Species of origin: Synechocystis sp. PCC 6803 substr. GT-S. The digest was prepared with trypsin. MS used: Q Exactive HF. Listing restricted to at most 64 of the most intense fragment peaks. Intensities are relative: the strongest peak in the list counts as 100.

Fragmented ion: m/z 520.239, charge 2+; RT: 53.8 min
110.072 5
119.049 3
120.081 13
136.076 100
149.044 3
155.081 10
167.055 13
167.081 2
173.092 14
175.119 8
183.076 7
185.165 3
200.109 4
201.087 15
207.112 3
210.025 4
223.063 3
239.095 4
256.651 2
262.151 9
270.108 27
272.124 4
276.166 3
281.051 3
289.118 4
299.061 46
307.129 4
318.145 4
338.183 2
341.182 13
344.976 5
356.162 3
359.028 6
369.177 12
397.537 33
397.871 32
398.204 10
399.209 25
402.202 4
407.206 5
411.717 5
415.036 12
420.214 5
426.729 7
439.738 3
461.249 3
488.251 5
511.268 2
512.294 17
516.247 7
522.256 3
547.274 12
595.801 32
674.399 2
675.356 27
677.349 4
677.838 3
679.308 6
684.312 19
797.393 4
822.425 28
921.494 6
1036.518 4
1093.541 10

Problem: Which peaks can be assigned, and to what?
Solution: 175.119 is y1, 276.166 is y2, 407.206 is y3, 684.312 is y5, 797.393 is y6, 399.209 is y6++, 356.162 is b3, 136.076 is imm(Y)

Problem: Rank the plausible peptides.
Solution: (pyro)-QMIYNMTR [secure]

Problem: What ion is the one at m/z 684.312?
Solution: mz=684.312; ion=y5; description=the last 5 residues (YNMTR), charge 1+

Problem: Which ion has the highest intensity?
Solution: m/z 136.076 is assigned as imm(Y), that is, the immonium ion of tyrosine.

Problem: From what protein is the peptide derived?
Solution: Polyribonucleotide nucleotidyltransferase (pnp, P72659), residues 621 to 628.